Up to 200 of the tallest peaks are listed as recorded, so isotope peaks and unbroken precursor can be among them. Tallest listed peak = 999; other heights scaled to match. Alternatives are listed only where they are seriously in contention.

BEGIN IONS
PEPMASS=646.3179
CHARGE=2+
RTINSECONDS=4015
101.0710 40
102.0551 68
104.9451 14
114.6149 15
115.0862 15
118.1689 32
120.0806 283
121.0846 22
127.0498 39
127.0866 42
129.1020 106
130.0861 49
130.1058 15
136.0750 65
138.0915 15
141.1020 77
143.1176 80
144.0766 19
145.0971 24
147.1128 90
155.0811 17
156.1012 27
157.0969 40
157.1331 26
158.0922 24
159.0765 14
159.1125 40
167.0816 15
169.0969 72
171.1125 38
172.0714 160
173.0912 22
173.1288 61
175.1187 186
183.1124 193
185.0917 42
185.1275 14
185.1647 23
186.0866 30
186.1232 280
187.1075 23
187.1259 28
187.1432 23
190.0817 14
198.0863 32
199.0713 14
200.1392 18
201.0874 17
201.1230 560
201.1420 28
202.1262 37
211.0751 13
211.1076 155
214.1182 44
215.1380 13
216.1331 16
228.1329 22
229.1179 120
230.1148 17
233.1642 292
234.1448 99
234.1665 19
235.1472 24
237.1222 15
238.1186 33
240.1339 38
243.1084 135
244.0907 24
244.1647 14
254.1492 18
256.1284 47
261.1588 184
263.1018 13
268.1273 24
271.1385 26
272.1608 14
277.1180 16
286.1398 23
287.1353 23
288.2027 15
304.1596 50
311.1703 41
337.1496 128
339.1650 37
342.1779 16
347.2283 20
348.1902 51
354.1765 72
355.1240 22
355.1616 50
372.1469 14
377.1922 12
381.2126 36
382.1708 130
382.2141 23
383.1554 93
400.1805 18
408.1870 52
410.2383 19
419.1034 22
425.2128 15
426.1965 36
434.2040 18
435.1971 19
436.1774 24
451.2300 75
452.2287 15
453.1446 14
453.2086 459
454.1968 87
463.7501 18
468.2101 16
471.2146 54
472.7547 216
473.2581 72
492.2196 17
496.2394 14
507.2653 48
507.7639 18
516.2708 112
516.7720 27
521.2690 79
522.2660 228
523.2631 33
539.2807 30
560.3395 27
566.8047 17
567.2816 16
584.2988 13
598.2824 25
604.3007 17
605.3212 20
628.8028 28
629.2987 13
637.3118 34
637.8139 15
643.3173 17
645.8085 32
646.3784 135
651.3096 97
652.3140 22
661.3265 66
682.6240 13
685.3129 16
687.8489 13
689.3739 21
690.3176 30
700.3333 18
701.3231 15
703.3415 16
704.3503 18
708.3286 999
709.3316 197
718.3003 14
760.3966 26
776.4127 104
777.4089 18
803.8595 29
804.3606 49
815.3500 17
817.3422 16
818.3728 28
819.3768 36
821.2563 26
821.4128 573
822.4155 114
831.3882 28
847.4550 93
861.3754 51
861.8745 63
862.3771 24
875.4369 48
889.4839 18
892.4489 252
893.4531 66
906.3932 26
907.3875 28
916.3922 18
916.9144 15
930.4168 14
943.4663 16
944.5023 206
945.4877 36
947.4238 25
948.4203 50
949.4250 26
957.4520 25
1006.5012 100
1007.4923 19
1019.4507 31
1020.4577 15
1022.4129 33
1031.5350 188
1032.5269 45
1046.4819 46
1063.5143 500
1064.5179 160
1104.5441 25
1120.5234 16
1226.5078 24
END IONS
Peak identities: 175.12: y1 +R | 304.16: y2 +E | 451.23: y3 +F | 522.27: y4 +A | 651.31: y5 +E | 708.33: y6 +G | 821.41: y7 +L | 892.45: y8 +A | 1006.50: y9 +N | 1063.51: y10 +G | 229.12: b2 +EV | 286.14: b3 +G | 400.18: b4 +N | 471.21: b5 +A | 584.30: b6 +L | 158.09: y1-NH3 | 287.14: y2-NH3 | 434.20: y3-NH3 | 690.32: y6-H2O | 1046.48: y10-NH3 | 211.11: b2-H2O | 268.13: b3-H2O | 382.17: b4-H2O | 383.16: b4-NH3 | 453.21: b5-H2O | 454.20: b5-NH3 | 567.28: b6-NH3 | 102.06: a1 | 201.12: a2 | 637.31: p-H2O^2+ | 129.10: VG-CO internal | 143.12: LG-CO internal | 144.08: GN-CO internal | 157.10: VG internal | 157.13: AL-CO internal | 171.11: LG internal | 172.07: GN internal | 173.09: EA-CO internal | 185.13: AL internal | 186.09: NA internal | 201.09: EA internal | 243.11: GNA internal | 271.14: VGN internal | 277.12: FE internal | 342.18: VGNA internal | 120.08: immonium F | 121.08: immonium F M+1 | 130.11: VG-CO internal M+1 | 202.13: a2 M+1 | 637.81: p-H2O^2+ M+1 | 652.31: y5 M+1 | 709.33: y6 M+1 | 822.42: y7 M+1 | 893.45: y8 M+1 | 1064.52: y10 M+1
Candidate: EVGNALGEAFER, 99%
Molecular formula: C55H86N16O20
Theoretical neutral mass: 1290.6204 Da
Bonds covered: 10 of 11
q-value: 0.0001
Observed mass: 1290.621 Da

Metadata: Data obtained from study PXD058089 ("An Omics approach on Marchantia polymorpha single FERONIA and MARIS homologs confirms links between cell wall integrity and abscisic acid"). The sample is from Marchantia polymorpha. Conditions of this sample: run type: fraction series; material: thallus with rhizoids; pooled conditions: Tak-1, Tak-2, Mpfer-1, Mpmri-1; extract: strong cation exchange fractionation; fraction: SCX fraction 6. Digested with trypsin. Run on Q Exactive Plus, fragmented with HCD.